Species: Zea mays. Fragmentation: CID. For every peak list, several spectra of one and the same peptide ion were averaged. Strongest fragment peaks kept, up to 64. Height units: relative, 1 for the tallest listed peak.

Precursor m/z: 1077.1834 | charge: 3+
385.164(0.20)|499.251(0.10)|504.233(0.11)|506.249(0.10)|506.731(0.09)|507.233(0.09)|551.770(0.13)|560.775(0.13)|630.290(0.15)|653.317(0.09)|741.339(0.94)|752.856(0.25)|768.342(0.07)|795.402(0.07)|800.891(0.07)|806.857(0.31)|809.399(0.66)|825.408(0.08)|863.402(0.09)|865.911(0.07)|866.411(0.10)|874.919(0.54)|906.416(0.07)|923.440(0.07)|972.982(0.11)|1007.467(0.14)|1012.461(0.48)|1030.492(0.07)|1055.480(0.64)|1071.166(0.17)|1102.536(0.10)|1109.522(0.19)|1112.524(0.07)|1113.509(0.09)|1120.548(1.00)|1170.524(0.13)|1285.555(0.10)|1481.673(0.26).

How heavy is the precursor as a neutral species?
M = (m/z − 1.00728) × 3 = 3228.528 Da.

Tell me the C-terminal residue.
R, arginine.

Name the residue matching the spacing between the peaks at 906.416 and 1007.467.
The two peaks differ by 101.051; this matches threonine (T), residue mass 101.048.

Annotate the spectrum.
385.164 = internal-PTGE; 504.233 = b9 2+; 506.249 = y4; 506.731 = y8 2+; 507.233 = y8 2+ 13C; 551.770 = b10-H2O 2+; 560.775 = b10 2+; 653.317 = y5; 741.339 = y13 2+; 752.856 = b14 2+; 768.342 = y6; 800.891 = b15-NH3 2+; 806.857 = y14 2+; 809.399 = b15 2+; 863.402 = y15 2+; 865.911 = b16-H2O 2+; 866.411 = b16-NH3 2+; 874.919 = b16 2+; 906.416 = b8; 923.440 = b17 2+; 972.982 = b18 2+; 1007.467 = b9; 1012.461 = y8; 1030.492 = b19 2+; 1055.480 = y19 2+; 1071.166 = p-H2O 3+; 1102.536 = b10-H2O; 1109.522 = b21 2+; 1113.509 = y9; 1120.548 = b10; 1170.524 = y10; 1285.555 = y11; 1481.673 = y13

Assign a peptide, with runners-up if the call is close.
* HITPVDENTIPTGEIMPVDGTPFDFTTER (99%)

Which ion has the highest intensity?
Ion: b10. m/z: 1120.548. Corresponds to the first 10 residues (HITPVDENTI), charge 1+.

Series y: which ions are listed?
y4, y5, y6, y8, y9, y10, y11, y13, y14, y15 and y19.